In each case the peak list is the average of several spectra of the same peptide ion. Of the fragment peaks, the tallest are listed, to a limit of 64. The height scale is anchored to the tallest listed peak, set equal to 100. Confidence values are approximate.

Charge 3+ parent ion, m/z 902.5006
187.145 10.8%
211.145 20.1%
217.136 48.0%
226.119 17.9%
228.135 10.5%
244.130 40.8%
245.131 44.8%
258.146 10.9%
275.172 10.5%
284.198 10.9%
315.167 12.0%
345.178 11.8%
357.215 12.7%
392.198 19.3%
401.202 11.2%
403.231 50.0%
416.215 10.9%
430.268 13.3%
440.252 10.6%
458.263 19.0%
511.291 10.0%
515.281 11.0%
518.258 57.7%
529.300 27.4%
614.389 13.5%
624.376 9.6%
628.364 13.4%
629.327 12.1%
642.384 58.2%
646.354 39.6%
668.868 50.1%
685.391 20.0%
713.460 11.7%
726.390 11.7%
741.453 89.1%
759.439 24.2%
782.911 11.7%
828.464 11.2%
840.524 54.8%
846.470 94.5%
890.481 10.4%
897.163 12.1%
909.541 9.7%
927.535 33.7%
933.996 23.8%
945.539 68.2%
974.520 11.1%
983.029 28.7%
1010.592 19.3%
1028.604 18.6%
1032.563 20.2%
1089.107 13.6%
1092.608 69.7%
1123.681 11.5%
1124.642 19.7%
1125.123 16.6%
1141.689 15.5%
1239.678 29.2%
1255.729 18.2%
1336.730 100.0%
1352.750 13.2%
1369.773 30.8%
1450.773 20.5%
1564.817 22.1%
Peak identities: y(2) (275.172), y(4) (403.231), y(5) (518.258), y(6) (646.354), y(7) (759.439), y(8) (846.470), y(9) (945.539), y(10) (1092.608), y(11) (1239.678), y(12) (1336.730), y(12)²⁺ (668.868), y(13) (1450.773), y(14) (1564.817), y(14)²⁺ (782.911), y(18)²⁺ (983.029), y(19)²⁺ (1032.563), y(20)²⁺ (1089.107), b(2) (244.130), b(3) (345.178), b(4) (458.263), b(5) (529.300), b(6) (642.384), b(7) (741.453), b(8) (840.524), b(10) (1028.604), b(11) (1141.689), b(12) (1255.729), b(12)²⁺ (628.364), b(13) (1369.773), b(13)²⁺ (685.391), y(2)-NH3 (258.146), y(6)-NH3 (629.327), y(6)-NH3²⁺ (315.167), y(8)-H2O (828.464), y(18)-NH3²⁺ (974.520), b(2)-H2O (226.119), b(4)-H2O (440.252), b(5)-H2O (511.291), b(6)-H2O (624.376), b(9)-H2O (909.541), b(10)-H2O (1010.592), b(11)-H2O (1123.681), b(13)-NH3 (1352.750), a(4) (430.268), a(6) (614.389), a(7) (713.460), PF-CO internal (217.136), LN internal (228.135), PF internal (245.131), ALV internal (284.198), LKD internal (357.215), PFF internal (392.198), DTIA internal (401.202), STLN internal (416.215)
Interpretation: KDTIALVVSTLNNPFFVSLKDGAQK (99%)
Modified residues: none; Elemental formula: C123H201N31O37; Intensity explained: 90%; Cleavages seen: 20 of 24; From protein: Ribose import binding protein RbsB (rbsB, P02925); Location: 26-50; Organism: Escherichia coli; Residues whose order the peaks leave open: K1-D2, S9-T10, G22-A23, Q24-K25

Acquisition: Organism: Escherichia coli. Fragmentation technique: HCD.